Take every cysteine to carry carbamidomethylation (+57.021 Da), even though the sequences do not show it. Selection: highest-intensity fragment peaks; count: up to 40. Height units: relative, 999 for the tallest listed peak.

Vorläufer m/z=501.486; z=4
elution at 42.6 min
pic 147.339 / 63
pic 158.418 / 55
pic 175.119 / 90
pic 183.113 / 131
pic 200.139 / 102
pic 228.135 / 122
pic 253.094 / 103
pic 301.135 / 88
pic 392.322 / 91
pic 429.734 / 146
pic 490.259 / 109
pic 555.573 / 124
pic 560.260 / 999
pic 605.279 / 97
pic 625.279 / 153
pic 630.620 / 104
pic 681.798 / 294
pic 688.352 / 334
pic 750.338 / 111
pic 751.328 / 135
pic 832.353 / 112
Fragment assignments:
  175.119 y1
  200.139 a2
  228.135 b2
  253.094 internal HD
  429.734 y7^2
  560.260 y4
  630.620 y15^3
  681.798 y11^2
  688.352 y5
  750.338 y12^2
Candidate: LNIYHDCNDGIKPCQR - very strong
Mods: only the fixed ones; Formula: C83H131N27O27S2; Bond coverage: 8 of 15; Precursor neutral mass: 2001.915 Da

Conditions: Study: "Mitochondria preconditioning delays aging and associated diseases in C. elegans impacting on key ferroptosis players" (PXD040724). The biological material was derived from Caenorhabditis elegans. Digested with trypsin. Spectra from Q Exactive.